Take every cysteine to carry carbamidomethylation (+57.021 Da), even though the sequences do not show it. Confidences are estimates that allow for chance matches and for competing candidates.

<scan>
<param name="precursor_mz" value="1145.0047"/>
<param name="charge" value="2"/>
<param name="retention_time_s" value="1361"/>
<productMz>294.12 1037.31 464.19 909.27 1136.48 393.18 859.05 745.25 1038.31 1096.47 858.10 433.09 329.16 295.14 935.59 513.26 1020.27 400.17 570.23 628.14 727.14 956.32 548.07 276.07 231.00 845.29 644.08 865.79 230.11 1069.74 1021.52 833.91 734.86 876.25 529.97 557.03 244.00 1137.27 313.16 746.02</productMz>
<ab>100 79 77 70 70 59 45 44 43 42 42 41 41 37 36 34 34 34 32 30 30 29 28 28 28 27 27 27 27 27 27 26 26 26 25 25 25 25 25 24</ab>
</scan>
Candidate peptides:
1. TEDSDNTINYVQCDGLAVM[+15.9949]K	99%
Modified residues: oxidation on M19; Molecular formula: C93H149N25O38S2; Precursor mass error: +0.5 ppm; Intensity explained: 49%; Bond coverage: 10 of 19; Taxon: Drosophila melanogaster; Precursor neutral mass: 2287.995 Da; Residues whose order the peaks leave open: T1-E2, D3-S4, N6-I8, N9-Y10, C13-L16, M19-K20
Fragment assignments: b2 (231.00); y2-18 (276.07); y2 (294.12); y3 (393.18); b4 (433.09); y4 (464.19); b5-18 (529.97); b5 (548.07); b6-18 (644.08); b7-18 (745.25); b8 (876.25); y8 (909.27); y9 (1037.31); y9 M+1 (1038.31); y10 (1136.48)

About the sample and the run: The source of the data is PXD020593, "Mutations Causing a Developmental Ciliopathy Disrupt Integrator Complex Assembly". Species in the dataset: Drosophila melanogaster and Homo sapiens. Proteolysis was carried out with trypsin. Instrument = Orbitrap Fusion. Fragment tolerance: 0.5 m/z.